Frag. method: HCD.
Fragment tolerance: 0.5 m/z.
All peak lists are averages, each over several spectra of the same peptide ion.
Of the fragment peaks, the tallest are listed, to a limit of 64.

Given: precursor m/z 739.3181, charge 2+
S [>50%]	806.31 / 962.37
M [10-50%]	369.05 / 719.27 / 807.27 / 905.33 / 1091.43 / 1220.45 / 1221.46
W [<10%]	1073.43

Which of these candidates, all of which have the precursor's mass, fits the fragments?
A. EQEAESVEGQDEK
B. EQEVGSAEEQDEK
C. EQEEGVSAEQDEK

C

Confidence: high
Marked peaks: y_7 = 806.31, y_9 = 962.37, b_3-H2O = 369.05, y_7 M+1 = 807.27, y_11 = 1220.45, y_6 = 719.27, y_10 = 1091.43, y_11 M+1 = 1221.46, y_8 = 905.33, y_10-H2O = 1073.43